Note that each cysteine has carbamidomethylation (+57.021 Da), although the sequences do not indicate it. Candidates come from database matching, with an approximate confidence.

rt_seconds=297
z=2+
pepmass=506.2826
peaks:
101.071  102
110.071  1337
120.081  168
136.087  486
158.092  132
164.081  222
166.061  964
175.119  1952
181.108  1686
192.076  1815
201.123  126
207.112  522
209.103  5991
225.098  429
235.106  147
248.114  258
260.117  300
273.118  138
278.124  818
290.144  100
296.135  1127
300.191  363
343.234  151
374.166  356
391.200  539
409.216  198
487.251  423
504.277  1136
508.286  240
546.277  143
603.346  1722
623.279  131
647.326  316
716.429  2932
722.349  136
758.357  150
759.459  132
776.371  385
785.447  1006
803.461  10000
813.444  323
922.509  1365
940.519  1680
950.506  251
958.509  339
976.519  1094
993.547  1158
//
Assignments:
imm. H 110.071
y1-NH3 158.092
y1 175.119
a2 181.108
int(SL) 201.123
b2 209.103
int(HS) 225.098
y2-NH3 273.118
b3-H2O 278.124
y2 290.144
b3 296.135
int(SLV) 300.191
y3-NH3 374.166
b4 409.216
y4-NH3 487.251
y4 504.277
b5 508.286
y5 603.346
y6 716.429
y7-H2O 785.447
y7 803.461
y8-H2O 922.509
y8 940.519
Peptide candidates:
- AHSLVLTDR (0.99)
Modified residues: none
Elemental formula: C43H74N14O14
Error: -0.2 ppm
Matched intensity: 78%
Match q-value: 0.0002
Precursor neutral mass: 1010.551 Da
Stretches of unproven order: L6-T7

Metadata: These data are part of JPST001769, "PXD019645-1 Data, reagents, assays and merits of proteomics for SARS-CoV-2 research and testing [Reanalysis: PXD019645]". Digestion of the proteins employed trypsin. Measured on Orbitrap Fusion Lumos.